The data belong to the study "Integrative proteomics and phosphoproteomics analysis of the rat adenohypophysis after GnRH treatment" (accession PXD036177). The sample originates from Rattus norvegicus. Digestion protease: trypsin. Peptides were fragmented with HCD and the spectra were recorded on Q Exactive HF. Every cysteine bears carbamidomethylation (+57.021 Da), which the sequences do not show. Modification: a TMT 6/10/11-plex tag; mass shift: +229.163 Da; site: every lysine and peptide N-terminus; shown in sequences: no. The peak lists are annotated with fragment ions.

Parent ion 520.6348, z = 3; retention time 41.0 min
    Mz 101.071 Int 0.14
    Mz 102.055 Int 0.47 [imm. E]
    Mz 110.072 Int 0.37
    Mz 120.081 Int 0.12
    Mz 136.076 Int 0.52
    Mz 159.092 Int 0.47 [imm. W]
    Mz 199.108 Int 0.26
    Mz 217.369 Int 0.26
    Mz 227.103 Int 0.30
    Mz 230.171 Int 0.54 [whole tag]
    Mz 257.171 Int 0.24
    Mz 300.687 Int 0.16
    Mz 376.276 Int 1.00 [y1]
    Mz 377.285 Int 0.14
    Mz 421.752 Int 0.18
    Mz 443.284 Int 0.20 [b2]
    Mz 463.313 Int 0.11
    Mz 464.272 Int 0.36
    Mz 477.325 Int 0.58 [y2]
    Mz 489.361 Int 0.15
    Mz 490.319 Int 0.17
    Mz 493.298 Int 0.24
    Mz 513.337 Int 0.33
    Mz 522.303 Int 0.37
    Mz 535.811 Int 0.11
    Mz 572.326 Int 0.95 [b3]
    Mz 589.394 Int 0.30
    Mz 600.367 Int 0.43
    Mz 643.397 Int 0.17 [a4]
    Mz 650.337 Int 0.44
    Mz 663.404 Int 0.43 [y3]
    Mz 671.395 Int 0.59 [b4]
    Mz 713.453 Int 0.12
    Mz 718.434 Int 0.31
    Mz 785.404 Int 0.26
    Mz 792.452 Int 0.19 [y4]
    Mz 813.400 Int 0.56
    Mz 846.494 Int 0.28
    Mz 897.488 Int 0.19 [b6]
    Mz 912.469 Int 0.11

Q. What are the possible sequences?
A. NVEVPEWTK
Conf.: 99%

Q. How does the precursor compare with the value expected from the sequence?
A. Error +4.2 ppm vs. calculated m/z 520.6326.

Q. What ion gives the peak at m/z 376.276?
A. You are looking at y1 at m/z 376.276, which corresponds to the last residue (K), charge 1+.

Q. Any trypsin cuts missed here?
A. None present.